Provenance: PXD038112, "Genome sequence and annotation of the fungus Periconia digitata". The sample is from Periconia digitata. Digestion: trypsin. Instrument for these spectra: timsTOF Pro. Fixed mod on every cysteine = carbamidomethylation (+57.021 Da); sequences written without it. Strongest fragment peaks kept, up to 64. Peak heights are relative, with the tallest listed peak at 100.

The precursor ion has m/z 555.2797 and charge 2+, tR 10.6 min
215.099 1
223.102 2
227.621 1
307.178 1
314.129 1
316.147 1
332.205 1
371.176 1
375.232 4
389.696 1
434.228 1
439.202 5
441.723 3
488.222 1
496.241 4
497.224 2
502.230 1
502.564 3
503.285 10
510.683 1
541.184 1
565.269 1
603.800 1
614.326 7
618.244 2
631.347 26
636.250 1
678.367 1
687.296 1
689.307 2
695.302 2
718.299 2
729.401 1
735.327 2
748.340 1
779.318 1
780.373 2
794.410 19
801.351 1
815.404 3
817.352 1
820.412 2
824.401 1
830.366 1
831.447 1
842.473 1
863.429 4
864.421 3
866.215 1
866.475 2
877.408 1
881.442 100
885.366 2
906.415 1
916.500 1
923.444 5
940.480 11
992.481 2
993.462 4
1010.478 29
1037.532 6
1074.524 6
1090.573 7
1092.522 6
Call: VESYQQVTR [99%]
Mods: none
Formula: C47H76N14O17
Calculated mass: 1108.5513 Da
Mass error: -5.8 ppm
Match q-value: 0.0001
Protein match: Glycogen debranching enzyme (PDIGIT_LOCUS14894, A0A9W4UTS3)
Species: Periconia digitata
Residues the ladder does not order: V7-R9
Explained peaks: 316.147 b(3) | 375.232 y(3) | 497.224 y(8)-NH3++ | 503.285 y(4) | 614.326 y(5)-NH3 | 631.347 y(5) | 718.299 b(6)-NH3 | 735.327 b(6) | 794.410 y(6) | 863.429 y(7)-H2O | 864.421 y(7)-NH3 | 881.442 y(7) | 992.481 y(8)-H2O | 993.462 y(8)-NH3 | 1010.478 y(8)